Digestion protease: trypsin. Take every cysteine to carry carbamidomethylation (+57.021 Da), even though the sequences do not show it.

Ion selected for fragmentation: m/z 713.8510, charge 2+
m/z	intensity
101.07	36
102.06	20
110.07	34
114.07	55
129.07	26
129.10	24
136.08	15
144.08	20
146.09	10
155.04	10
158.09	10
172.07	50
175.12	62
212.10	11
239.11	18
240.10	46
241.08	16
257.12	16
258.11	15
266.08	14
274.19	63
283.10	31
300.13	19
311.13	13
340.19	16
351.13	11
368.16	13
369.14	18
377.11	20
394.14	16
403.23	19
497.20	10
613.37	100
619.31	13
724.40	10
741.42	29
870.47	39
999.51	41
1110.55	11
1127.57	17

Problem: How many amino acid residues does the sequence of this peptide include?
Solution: The peptide is 11 residues long.

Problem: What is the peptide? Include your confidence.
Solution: [+43.0058]-QQQEEQPLEVR (confidence 90%)

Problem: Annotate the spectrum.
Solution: y5 (613.37), y2 (274.19), y1 (175.12), b1 (172.07), QE-H2O internal (240.10), y8 (999.51), y7 (870.47), Q immonium (101.07), b2-NH3 (283.10), y6 (741.42), a1 (144.08), E immonium (102.06), b2 (300.13), y3 (403.23), y9 (1127.57), QQ internal (257.12), PLE internal (340.19), QE internal (258.11), y10-H2O++ (619.31), y9-NH3 (1110.55), y1-NH3 (158.09), y6-NH3 (724.40)

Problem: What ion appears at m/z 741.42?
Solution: The signal at m/z 741.42 is annotated y6: the last 6 residues (QPLEVR), charge 1+.

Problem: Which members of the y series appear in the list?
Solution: y1, y2, y3, y5, y6, y7, y8 and y9.

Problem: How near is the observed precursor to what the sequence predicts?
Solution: The mass error is +1.8 ppm, as the calculated m/z is 713.8497.